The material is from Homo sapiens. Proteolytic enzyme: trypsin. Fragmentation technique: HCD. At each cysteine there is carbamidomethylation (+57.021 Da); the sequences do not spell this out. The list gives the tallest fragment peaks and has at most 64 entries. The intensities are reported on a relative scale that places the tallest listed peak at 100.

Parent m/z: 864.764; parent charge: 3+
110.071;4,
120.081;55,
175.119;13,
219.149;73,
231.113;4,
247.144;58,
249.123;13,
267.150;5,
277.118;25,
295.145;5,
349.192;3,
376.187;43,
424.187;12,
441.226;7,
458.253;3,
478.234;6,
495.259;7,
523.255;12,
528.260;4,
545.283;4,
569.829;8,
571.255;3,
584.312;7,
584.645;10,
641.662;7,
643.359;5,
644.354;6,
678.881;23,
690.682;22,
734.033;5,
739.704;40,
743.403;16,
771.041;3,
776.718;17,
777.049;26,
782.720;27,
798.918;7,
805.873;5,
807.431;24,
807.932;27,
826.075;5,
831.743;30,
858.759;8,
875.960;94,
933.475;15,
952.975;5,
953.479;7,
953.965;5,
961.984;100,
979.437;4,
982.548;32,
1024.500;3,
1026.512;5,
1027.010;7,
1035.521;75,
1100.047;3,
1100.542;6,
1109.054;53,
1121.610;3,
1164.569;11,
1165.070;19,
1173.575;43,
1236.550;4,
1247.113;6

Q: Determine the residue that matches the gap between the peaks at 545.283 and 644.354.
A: The residue mass of valine (V) is 99.068, which matches the gap of 99.071.

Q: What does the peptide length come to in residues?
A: Peptide length = 22 residues.

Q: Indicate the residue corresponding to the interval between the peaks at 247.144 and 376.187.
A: The interval measures 129.043 and matches glutamate (E), residue mass 129.043.

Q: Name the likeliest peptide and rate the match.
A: VFEFFGDHQEAFRPGAIVSPWR
Posterior probability: 0.99
Runners-up: none close

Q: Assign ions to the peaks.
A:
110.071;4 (imm(H)),
120.081;55 (imm(F)),
175.119;13 (y1),
219.149;73 (a2),
231.113;4 (?),
247.144;58 (b2),
249.123;13 (internal FE-CO),
267.150;5 (internal FF-CO),
277.118;25 (internal FE),
295.145;5 (internal FF),
349.192;3 (?),
376.187;43 (b3),
424.187;12 (internal FEF),
441.226;7 (y3-NH3),
458.253;3 (y3),
478.234;6 (?),
495.259;7 (a4),
523.255;12 (b4),
528.260;4 (y4-NH3),
545.283;4 (y4),
569.829;8 (y10^2),
571.255;3 (internal FEFF),
584.312;7 (?),
584.645;10 (?),
641.662;7 (?),
643.359;5 (y11^2),
644.354;6 (y5),
678.881;23 (y12^2),
690.682;22 (?),
734.033;5 (?),
739.704;40 (y19^3),
743.403;16 (y13^2),
771.041;3 (?),
776.718;17 (?),
777.049;26 (?),
782.720;27 (y20^3),
798.918;7 (y14-NH3^2),
805.873;5 (b13^2),
807.431;24 (y14^2),
807.932;27 (y14^2 iso1),
826.075;5 (?),
831.743;30 (y21^3),
858.759;8 (precursor-H2O^3),
875.960;94 (y15^2),
933.475;15 (y16^2),
952.975;5 (y17-H2O^2),
953.479;7 (y17-NH3^2),
953.965;5 (?),
961.984;100 (y17^2),
979.437;4 (b8),
982.548;32 (y9),
1024.500;3 (b18^2),
1026.512;5 (y18-H2O^2),
1027.010;7 (y18-NH3^2),
1035.521;75 (y18^2),
1100.047;3 (y19-H2O^2),
1100.542;6 (y19-NH3^2),
1109.054;53 (y19^2),
1121.610;3 (?),
1164.569;11 (y20-H2O^2),
1165.070;19 (y20-NH3^2),
1173.575;43 (y20^2),
1236.550;4 (?),
1247.113;6 (y21^2)